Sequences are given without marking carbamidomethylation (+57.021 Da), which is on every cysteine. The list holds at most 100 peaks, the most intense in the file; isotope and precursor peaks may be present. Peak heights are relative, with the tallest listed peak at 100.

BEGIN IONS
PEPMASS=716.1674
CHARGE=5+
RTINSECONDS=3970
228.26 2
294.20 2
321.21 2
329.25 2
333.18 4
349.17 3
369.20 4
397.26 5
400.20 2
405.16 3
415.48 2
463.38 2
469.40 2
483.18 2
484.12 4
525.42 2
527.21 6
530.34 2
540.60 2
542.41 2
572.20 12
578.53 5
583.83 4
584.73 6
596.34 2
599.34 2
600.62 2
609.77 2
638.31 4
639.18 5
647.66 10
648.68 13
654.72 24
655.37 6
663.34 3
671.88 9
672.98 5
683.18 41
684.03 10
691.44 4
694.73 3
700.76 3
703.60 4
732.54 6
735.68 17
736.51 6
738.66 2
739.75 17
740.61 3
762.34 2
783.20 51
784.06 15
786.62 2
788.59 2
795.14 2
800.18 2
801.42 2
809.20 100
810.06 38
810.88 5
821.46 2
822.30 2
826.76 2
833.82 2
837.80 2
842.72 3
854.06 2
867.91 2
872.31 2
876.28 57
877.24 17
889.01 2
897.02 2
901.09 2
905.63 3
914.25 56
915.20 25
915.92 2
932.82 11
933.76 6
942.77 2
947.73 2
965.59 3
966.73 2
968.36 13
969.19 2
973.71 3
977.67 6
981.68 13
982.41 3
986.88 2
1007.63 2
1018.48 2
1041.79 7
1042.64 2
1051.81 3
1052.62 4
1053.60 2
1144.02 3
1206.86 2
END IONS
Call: HVHATIVGEHGDSEFPLWSIAQISGVPIHEWK
Confidence: high
Molecular formula: C165H242N44O46 | Calculated monoisotopic mass: 3575.7950 Da | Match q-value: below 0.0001 | Neutral mass: 3575.801 Da | Stretches of unproven order: H1-E14, Q22-I23, G25-I28, H29-E30, W31-K32
Peak identities:
333.18	y2
599.34	y4
965.59	y8
1052.62	y9
647.66	y11^2+
683.18	y12^2+
739.75	y13^2+
783.20	y14^2+
876.28	y15^2+
932.82	y16^2+
654.72	y17^3+
735.68	b14^2+
572.20	b16^3+
914.25	b17^2+
671.88	b18^3+
809.20	y6 or b15^2+
966.73	y8 iso1
1053.60	y9 iso1

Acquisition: Sample organism: Cutibacterium granulosum DSM 20700. The proteins had been digested by trypsin. Measured on Orbitrap Fusion Lumos (CID). The fragment scans are low resolution (about ±0.5 m/z).